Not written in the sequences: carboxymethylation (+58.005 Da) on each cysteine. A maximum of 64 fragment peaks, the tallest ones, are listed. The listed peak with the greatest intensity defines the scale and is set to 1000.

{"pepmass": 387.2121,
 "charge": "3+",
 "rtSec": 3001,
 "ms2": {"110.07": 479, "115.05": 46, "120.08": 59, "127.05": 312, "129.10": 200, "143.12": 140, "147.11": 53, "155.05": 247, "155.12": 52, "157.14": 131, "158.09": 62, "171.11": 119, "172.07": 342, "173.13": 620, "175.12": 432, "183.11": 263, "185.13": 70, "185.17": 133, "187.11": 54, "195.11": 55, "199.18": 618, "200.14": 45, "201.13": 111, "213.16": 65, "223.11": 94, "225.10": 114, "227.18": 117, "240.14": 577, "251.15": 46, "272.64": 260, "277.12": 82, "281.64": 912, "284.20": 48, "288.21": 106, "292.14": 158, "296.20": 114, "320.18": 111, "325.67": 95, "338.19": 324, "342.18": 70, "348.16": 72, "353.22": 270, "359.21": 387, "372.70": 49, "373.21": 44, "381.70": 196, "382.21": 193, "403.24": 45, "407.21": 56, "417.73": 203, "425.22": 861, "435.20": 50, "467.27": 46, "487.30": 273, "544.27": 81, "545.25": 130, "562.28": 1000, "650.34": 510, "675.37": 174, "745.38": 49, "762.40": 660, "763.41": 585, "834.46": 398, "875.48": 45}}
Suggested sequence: GNLISIHSYR
Probability correct: 99%
Modifications: none; Elemental formula: C51H82N16O15; Calculated monoisotopic mass: 1158.6146 Da; Observed mass: 1158.614 Da; Residues the ladder does not order: G1-N2
Assigned peaks: 110.07 -> imm. H, 155.05 -> b2-NH3, 158.09 -> y1-NH3, 172.07 -> b2, 173.13 -> internal-IS-CO, 175.12 -> y1, 183.11 -> internal-IS-H2O, 199.18 -> internal-LI-CO, 201.13 -> internal-IS, 225.10 -> internal-HS, 227.18 -> internal-LI, 251.15 -> internal-IH, 272.64 -> y4-H2O²⁺, 281.64 -> y4²⁺, 320.18 -> y2-H2O, 338.19 -> y2, 359.21 -> b7-H2O²⁺, 372.70 -> y6-H2O²⁺, 381.70 -> y6²⁺, 407.21 -> y3-H2O, 425.22 -> y3, 467.27 -> b5-H2O, 544.27 -> y4-H2O, 545.25 -> y4-NH3, 562.28 -> y4, 675.37 -> y5, 762.40 -> y6, 875.48 -> y7

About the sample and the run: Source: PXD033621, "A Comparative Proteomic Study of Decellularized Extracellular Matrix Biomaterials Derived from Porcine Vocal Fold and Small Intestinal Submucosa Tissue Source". Biological source: Sus scrofa. Sample conditions: material: small intestinal submucosa; treatment: decellularized (commercial). Proteins were subjected to digestion with trypsin. Instrument = Orbitrap Fusion.